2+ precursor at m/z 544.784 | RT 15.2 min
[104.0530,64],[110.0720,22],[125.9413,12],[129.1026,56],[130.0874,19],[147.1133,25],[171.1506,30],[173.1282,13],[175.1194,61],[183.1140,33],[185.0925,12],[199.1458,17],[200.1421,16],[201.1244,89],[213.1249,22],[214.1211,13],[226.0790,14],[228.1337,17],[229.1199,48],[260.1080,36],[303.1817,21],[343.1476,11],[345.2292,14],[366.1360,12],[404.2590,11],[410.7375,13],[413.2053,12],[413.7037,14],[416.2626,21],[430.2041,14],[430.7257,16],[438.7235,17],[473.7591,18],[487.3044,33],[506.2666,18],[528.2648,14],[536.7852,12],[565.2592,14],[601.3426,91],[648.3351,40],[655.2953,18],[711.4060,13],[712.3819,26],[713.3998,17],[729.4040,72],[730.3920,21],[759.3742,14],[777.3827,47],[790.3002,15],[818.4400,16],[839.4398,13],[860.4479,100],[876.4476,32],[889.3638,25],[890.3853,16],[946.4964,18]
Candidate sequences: {"EVMQNAIQR": "99%"}
PTMs: none; Elemental formula: C44H77N15O15S; Explained intensity: 47%; Cleavages seen: 7 of 8; Neutral mass: 1087.553 Da
Assigned peaks: y7 at 860.4479, y5 at 601.3426, a2 at 201.1244, y6 at 729.4040, imm. M at 104.0530, y1 at 175.1194, b2 at 229.1199, internal-MQ at 260.1080, y4 at 487.3044, y6-NH3 at 712.3819, y2 at 303.1817, y3 at 416.2626, b6-H2O at 655.2953, y7^2 at 430.7257

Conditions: The biological material was derived from Desulfofundulus sp. TPOSR. The sample: strain: TPOSR (DSM 110707); genome: GCF_011393055.1; material: cells; treatment: lactate (20 mM) as electron donor; time: mid-exponential phase. The peptides come from proteins digested with trypsin. Measured on Orbitrap Exploris 480 (HCD).